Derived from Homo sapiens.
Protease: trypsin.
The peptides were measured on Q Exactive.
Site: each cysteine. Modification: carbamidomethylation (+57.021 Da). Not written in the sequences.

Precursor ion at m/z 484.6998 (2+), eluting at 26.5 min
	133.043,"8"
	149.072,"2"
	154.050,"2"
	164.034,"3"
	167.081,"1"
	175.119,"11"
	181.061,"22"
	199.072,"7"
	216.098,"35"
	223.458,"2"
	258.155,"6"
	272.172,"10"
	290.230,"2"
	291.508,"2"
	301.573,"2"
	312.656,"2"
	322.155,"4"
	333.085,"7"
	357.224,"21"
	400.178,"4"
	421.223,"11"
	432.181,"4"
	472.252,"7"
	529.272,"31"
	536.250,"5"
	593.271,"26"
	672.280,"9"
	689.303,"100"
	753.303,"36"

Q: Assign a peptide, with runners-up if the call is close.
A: SQCGDVM[Oxidation]R
Conf.: 0.99

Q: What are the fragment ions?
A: imm C(cam) at 133.043; y1 at 175.119; b2-NH3 at 199.072; b2 at 216.098; y2-CH4SO at 258.155; y2 at 322.155; int. CGD at 333.085; y3-CH4SO at 357.224; y3 at 421.223; y7-H2O^2+ at 432.181; y4-CH4SO at 472.252; y5-CH4SO at 529.272; y4 at 536.250; y5 at 593.271; y6-CH4SO at 689.303; y6 at 753.303

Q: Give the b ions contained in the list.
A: b2.

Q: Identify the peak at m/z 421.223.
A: The m/z 421.223 peak is y3, meaning the last 3 residues (VMR), charge 1+.

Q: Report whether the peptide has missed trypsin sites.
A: Zero missed sites.